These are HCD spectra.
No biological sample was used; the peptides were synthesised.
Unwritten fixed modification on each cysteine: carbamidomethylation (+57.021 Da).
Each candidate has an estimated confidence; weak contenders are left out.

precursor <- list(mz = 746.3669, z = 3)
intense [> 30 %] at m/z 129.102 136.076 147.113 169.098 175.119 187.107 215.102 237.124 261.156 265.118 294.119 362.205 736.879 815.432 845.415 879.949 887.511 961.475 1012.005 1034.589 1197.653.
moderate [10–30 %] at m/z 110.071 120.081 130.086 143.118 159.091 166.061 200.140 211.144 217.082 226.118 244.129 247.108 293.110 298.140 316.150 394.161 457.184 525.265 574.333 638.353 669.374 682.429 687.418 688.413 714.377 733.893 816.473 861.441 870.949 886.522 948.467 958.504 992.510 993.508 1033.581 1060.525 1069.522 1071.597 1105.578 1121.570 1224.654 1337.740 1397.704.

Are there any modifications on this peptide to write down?
No, none.

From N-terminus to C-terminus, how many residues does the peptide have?
18 residues in total.

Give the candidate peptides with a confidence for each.
1) VDTYEYELTLRTDLYTNK 90%

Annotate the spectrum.
129.102 is y1-H2O; 130.086 is y1-NH3; 136.076 is immonium Y; 147.113 is y1; 187.107 is a2; 215.102 is b2; 217.082 is int. DT; 237.124 is int. TY-CO; 244.129 is y2-NH3; 247.108 is int. TY-H2O; 261.156 is y2; 265.118 is int. TY; 298.140 is b3-H2O; 316.150 is b3; 362.205 is y3; 394.161 is int. TYE; 525.265 is y4; 638.353 is y5; 669.374 is y11++; 733.893 is y12++; 815.432 is y13++; 870.949 is y14-H2O++; 879.949 is y14++; 961.475 is y15++; 992.510 is y8-H2O; 993.508 is y8-NH3; 1012.005 is y16++; 1069.522 is y17++; 1224.654 is y10; 1337.740 is y11

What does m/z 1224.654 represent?
The m/z 1224.654 peak is y10, meaning the last 10 residues (TLRTDLYTNK), charge 1+.